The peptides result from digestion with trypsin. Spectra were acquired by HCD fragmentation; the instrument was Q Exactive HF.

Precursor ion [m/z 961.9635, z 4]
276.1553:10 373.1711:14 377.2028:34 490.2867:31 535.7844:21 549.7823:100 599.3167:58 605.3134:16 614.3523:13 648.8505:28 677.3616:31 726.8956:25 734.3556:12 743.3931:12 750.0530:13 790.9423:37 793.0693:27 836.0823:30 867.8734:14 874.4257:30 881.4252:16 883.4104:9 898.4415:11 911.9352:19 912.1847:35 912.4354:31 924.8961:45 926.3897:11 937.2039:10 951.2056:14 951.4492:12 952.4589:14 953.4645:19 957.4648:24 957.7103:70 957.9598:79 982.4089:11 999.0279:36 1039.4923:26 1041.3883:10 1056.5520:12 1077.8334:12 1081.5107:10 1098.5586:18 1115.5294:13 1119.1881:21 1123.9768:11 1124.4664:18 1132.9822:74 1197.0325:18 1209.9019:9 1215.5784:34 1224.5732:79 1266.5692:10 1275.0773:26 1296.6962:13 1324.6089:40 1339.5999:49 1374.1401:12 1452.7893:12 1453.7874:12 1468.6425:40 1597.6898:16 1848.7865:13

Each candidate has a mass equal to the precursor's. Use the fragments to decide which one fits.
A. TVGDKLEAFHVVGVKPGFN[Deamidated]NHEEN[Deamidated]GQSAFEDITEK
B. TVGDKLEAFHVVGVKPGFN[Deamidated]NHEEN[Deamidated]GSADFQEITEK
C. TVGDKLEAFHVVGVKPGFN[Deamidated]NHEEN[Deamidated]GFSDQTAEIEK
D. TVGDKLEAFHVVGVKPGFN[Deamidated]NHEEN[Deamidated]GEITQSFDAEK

Choose A, TVGDKLEAFHVVGVKPGFN[Deamidated]NHEEN[Deamidated]GQSAFEDITEK.

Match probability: 95%
Identified fragments: 276.1553 = y2, 377.2028 = y3, 490.2867 = y4, 605.3134 = y5, 734.3556 = y6, 881.4252 = y7, 952.4589 = y8, 1039.4923 = y9, 1224.5732 = y11, 1339.5999 = y12, 1468.6425 = y13, 1597.6898 = y14, 867.8734 = y15++, 1848.7865 = y16, 924.8961 = y16++, 982.4089 = y17++, 1132.9822 = y20++, 1197.0325 = y21++, 1275.0773 = y23++, 1324.6089 = y24++, 883.4104 = y24+++, 1374.1401 = y25++, 1077.8334 = y29+++, 1115.5294 = y30+++, 1215.5784 = y33+++, 911.9352 = y33++++, 373.1711 = b4, 614.3523 = b6, 743.3931 = b7, 1098.5586 = b10, 549.7823 = b10++, 599.3167 = b11++, 1296.6962 = b12, 648.8505 = b12++, 677.3616 = b13++, 1452.7893 = b14, 726.8956 = b14++, 790.9423 = b15++, 999.0279 = b19++, 750.0530 = b21+++, 793.0693 = b22+++, 836.0823 = b23+++, 874.4257 = b24+++, 1119.1881 = b31+++, 1123.9768 = y20-H2O++, 1124.4664 = y20-NH3++, 1266.5692 = y23-NH3++, 957.4648 = precursor-H2O++++, 957.7103 = precursor-NH3++++, 912.1847 = y33++++ M+1, 912.4354 = y33++++ M+2, 957.9598 = precursor-NH3++++ M+1, 1453.7874 = b14 M+1